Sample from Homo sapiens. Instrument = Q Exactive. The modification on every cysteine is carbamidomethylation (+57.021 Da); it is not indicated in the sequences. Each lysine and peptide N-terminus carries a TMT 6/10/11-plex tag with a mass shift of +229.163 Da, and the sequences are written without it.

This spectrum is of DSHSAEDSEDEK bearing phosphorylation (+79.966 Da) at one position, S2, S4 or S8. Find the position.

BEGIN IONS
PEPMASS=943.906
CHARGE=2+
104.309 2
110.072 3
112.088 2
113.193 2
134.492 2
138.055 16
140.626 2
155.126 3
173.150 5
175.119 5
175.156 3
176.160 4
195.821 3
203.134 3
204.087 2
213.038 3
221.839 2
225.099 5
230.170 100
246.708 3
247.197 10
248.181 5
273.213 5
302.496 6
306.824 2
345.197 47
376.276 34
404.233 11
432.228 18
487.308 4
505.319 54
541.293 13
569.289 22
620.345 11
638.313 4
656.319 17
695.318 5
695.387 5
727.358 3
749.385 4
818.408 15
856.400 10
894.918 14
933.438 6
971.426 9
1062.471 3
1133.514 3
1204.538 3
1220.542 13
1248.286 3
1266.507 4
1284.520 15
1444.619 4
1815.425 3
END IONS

Modification site S8, peptide DSHSAEDS[Phospho]EDEK. The ion evidence from b4 at 656.319, b6 at 856.400 and b7 at 971.426 matches a modified S8 and not a modification on S4. S8 accounts for b2 at 432.228, b3 at 569.289 and b4 at 656.319, which S2 cannot do.

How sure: 0.99
Peaks accounted for: 110.072 (imm. H) | 225.099 (SH internal) | 230.170 (tag ion) | 345.197 (b1) | 376.276 (y1) | 404.233 (a2) | 432.228 (b2) | 487.308 (y2-H2O) | 505.319 (y2) | 541.293 (a3) | 569.289 (b3) | 620.345 (y3) | 638.313 (b4-H2O) | 656.319 (b4) | 727.358 (b5) | 749.385 (y4) | 818.408 (y5-H3PO4) | 856.400 (b6) | 894.918 (prec-H3PO4²⁺) | 933.438 (y6-H3PO4) | 971.426 (b7) | 1062.471 (y7-H3PO4) | 1133.514 (y8-H3PO4) | 1220.542 (y9-H3PO4) | 1284.520 (b10-H3PO4)